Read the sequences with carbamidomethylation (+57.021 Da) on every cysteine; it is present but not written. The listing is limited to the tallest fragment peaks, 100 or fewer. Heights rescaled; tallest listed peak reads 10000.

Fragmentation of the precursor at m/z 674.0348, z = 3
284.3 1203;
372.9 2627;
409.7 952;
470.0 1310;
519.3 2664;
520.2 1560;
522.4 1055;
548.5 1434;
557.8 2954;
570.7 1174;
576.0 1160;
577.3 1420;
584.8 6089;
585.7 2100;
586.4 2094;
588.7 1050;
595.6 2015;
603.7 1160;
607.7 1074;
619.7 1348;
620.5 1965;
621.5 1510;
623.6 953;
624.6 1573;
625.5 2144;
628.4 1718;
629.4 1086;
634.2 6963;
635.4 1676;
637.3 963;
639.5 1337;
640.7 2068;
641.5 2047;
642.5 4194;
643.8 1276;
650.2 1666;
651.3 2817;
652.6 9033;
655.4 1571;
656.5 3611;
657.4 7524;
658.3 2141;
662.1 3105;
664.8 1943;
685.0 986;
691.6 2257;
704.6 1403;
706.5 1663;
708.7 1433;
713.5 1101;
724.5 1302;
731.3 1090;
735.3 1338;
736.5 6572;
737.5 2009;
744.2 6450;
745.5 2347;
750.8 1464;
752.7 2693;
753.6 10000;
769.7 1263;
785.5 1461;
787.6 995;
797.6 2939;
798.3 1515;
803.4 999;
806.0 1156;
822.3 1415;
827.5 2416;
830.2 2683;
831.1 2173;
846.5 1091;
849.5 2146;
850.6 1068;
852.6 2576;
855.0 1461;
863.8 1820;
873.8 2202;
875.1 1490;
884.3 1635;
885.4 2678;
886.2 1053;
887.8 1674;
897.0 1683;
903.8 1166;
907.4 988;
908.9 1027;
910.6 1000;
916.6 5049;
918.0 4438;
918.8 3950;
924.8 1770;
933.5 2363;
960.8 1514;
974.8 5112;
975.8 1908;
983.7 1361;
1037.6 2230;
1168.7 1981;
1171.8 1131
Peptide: VQVEHTITEMVTGIDIVK[+8.0142]
Estimated probability: 99%
Theoretical neutral mass: 2019.0802 Da | Error: +1.2 ppm | Matched intensity: 24% | Bonds covered: 9 of 17 | Protein match: Pyruvate carboxylase (pycA, A0A0H3JRU9) | Protein positions: 295-312 | Measured neutral mass: 2019.083 Da | Order not shown by the fragments: V1-Q2, V3-I7, T8-E9, I14-D15, V17-K18
Fragment matches: 595.6 [y5], 652.6 [y6], 753.6 [y7], 852.6 [y8], 983.7 [y9], 607.7 [y11^2], 897.0 [y16^2], 1037.6 [b9], 519.3 [b9^2], 1168.7 [b10], 584.8 [b10^2], 634.2 [b11^2], 685.0 [b12^2], 713.5 [b13^2], 827.5 [b15^2], 884.3 [b16^2]

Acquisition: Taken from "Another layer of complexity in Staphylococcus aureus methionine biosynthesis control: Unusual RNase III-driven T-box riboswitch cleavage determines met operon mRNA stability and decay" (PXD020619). This one is from Staphylococcus aureus subsp. aureus str. Newman. enzyme=trypsin. The peptide ions were fragmented by CID. The fragment scans are low resolution (about ±0.5 m/z).